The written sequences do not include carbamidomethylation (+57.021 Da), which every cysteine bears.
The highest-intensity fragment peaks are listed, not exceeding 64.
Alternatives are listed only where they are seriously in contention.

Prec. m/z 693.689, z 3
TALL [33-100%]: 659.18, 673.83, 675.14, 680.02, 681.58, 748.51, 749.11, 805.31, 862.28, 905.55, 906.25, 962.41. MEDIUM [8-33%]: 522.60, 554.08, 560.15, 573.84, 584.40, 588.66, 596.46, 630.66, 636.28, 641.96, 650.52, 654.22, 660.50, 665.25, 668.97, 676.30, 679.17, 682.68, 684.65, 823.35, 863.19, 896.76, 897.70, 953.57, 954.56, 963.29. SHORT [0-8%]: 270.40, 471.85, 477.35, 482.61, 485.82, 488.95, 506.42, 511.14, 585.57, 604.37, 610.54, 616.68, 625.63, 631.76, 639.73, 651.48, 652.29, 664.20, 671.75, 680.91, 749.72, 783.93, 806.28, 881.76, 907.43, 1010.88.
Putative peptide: [Carbamyl]-LLSNLFANYAGADAPADKGK
Certainty: very low, 30%
Other possibilities: other, moderate, 70%
Neutral mass: 2078.045 Da
Fragment assignments: 584.40 is b5, 585.57 is b5 13C, 641.96 is y19(3+), 675.14 is y14(2+), 748.51 is y15(2+), 805.31 is y16(2+), 862.28 is y17(2+), 905.55 is y18(2+), 962.41 is y19(2+)

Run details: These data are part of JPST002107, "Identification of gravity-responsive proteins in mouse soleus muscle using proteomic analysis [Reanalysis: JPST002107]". The sample derives from Mus musculus. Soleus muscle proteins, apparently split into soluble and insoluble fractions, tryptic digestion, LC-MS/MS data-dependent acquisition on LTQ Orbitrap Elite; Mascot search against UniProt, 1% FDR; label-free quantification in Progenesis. Recorded for this sample: strain: C57BL/6J; material: soleus muscle; treatment: hindlimb unloading. The proteins underwent trypsin digestion. The experiment used LTQ Orbitrap Elite as its mass spectrometer. Low-resolution MS/MS; allow 0.5 m/z on fragment masses.